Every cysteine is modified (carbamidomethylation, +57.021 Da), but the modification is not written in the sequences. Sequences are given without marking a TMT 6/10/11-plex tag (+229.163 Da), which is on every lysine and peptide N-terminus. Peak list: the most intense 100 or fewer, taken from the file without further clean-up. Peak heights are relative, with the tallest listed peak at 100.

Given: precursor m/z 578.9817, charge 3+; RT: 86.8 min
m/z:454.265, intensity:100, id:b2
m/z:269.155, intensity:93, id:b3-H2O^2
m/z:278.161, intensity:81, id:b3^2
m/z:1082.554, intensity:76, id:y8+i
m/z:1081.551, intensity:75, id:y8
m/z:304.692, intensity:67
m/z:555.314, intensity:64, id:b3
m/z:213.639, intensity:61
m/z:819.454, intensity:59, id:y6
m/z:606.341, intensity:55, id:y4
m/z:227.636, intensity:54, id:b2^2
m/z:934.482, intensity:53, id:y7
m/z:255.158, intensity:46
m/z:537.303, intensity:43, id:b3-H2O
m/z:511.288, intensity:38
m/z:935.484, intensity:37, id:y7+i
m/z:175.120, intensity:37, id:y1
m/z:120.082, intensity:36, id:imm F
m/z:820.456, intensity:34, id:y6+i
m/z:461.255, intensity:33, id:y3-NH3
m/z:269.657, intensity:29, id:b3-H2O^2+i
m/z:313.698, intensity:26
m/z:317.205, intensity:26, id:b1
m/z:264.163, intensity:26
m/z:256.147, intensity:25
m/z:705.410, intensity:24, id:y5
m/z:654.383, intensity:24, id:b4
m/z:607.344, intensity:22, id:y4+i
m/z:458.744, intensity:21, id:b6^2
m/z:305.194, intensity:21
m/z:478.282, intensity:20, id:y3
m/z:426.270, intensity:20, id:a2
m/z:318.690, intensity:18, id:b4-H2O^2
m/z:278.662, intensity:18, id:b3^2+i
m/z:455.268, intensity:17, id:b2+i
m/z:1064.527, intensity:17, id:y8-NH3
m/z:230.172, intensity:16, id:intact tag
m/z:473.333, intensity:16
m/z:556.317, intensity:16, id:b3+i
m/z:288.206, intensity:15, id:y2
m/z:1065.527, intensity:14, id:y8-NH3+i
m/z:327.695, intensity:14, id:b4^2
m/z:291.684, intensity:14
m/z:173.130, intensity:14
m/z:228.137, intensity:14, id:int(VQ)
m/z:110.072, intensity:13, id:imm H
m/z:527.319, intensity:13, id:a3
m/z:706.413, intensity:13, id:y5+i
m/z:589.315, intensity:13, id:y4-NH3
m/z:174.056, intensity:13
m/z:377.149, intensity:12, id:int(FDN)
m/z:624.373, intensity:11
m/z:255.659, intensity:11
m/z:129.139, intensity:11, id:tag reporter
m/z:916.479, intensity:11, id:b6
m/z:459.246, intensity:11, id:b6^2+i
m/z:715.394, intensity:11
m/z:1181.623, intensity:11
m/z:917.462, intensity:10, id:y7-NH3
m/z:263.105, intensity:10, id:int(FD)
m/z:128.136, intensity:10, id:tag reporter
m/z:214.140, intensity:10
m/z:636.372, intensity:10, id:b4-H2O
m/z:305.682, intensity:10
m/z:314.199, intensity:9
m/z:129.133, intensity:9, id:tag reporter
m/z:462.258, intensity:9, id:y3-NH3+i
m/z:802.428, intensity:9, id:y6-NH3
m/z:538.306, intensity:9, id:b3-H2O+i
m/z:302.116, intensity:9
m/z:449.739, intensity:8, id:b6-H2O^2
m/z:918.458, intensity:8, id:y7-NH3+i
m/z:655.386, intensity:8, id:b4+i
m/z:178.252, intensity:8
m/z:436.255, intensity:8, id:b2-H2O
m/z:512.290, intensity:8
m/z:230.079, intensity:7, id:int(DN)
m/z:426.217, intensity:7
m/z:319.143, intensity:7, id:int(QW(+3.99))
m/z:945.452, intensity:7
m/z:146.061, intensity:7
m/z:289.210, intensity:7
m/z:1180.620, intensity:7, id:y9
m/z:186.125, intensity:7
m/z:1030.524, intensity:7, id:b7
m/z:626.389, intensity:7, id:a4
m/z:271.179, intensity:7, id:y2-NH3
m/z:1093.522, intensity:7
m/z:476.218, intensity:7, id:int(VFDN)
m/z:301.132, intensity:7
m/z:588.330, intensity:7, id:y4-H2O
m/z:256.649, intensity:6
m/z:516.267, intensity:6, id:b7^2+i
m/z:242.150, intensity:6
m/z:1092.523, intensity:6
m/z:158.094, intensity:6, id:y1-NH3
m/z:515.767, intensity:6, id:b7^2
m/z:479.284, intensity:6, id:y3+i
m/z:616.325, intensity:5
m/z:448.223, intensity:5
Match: SHTVFDNVQW(+3.99)LR - 90%
PTMs: oxidation to kynurenine on W10; Elemental formula: C75[13C]4H120N21[15N]O22; Precursor error: +10.4 ppm; Explained intensity: 74%; Bond coverage: 11 of 11; Measured neutral mass: 1733.923 Da

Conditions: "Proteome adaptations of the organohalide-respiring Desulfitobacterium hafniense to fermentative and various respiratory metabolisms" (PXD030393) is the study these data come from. This one is from Desulfitobacterium hafniense DCB-2. Recorded for this sample: strain: DCB-2; material: cells; extract: OFF-Gel peptide fraction; fraction: 09. The digest was prepared with trypsin. Fragmentation by HCD; spectra measured on Orbitrap Fusion Lumos.